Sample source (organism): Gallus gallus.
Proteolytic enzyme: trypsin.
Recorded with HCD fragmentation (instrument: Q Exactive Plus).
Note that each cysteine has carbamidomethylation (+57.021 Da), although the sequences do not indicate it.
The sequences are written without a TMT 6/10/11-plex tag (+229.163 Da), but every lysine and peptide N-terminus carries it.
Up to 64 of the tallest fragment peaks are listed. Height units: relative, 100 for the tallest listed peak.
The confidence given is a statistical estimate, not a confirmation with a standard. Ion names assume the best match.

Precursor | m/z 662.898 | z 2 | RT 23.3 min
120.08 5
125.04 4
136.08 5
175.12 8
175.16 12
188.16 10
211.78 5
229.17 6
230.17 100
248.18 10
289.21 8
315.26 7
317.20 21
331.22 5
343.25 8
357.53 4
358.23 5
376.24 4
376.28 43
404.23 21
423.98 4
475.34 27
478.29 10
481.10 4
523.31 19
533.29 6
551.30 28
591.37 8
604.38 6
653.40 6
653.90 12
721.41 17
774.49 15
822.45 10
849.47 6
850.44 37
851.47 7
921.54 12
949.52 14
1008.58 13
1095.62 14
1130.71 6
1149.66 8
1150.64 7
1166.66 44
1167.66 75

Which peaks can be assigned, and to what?
y1 376.28 | y2 475.34 | y3 604.38 | y5 774.49 | y6 921.54 | y7 1008.58 | b1 317.20 | b2 404.23 | b3 551.30 | b5 721.41 | b6 850.44 | b7 949.52 | b3-H2O 533.29 | a1 289.21 | a2 376.24 | a3 523.31 | a6 822.45 | p-H2O++ 653.90 | immonium F 120.08 | tag ion 230.17

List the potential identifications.
SSFLGEVK, confident

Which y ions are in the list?
y1, y2, y3, y5, y6 and y7.

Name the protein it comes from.
Vacuolar protein sorting 13 homolog A (VPS13A, A0A8V0YYF0), residues 1775 to 1782.

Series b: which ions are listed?
b1, b2, b3, b5, b6 and b7.

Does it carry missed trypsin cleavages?
None.